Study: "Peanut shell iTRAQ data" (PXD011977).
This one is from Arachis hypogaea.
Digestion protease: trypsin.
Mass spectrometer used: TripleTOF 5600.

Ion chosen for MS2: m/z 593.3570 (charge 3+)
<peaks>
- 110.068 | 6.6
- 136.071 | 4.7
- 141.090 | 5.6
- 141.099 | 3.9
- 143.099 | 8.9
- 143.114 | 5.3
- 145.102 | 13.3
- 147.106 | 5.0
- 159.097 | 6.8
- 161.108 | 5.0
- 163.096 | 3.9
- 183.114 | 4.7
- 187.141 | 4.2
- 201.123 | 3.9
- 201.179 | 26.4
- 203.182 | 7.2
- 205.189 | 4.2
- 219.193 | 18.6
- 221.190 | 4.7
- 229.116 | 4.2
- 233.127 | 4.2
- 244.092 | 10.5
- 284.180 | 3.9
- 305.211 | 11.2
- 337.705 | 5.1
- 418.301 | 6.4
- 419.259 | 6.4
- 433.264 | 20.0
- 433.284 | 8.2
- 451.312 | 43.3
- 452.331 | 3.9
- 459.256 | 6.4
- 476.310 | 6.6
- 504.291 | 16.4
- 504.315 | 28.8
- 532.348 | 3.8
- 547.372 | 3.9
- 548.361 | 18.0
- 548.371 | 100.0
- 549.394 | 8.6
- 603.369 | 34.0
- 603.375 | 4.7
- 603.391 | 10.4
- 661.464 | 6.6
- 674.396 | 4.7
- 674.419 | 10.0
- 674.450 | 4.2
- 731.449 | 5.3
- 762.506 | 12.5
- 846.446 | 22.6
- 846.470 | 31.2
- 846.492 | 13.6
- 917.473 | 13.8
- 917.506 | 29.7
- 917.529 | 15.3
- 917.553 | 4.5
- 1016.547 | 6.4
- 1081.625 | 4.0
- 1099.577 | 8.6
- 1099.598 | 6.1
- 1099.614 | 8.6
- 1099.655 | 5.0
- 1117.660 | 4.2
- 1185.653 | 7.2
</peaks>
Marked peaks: y1 +K[iTRAQ8plex] 451.312, y2 +P 548.371, y3 +L 661.464, y4 +T 762.506, b1 +[iTRAQ8plex]-Q 433.264, b2 +A 504.315, b3 +V 603.375, b4 +A 674.419, b5 +G 731.449, b6 +D 846.470, b7 +A 917.506, b9-H2O 1099.598, a2 476.310, internal VT-H2O 183.114, internal VT 201.123
Sequences that fit:
1. [iTRAQ8plex]-QAVAGDAVTLPK[iTRAQ8plex] (prob. 0.99)
Formula: C65[13C]14H136N20[15N]2O23 | Mass error: -3.8 ppm | Share of listed intensity explained: 43% | Cleavages seen: 11 of 11 | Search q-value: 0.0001 | Source protein: Mitochondrial uncoupling protein (Ahy_B04g072812, A0A444ZNW3) | Location: 46-57 | Measured neutral mass: 1777.049 Da | Stretches of unproven order: none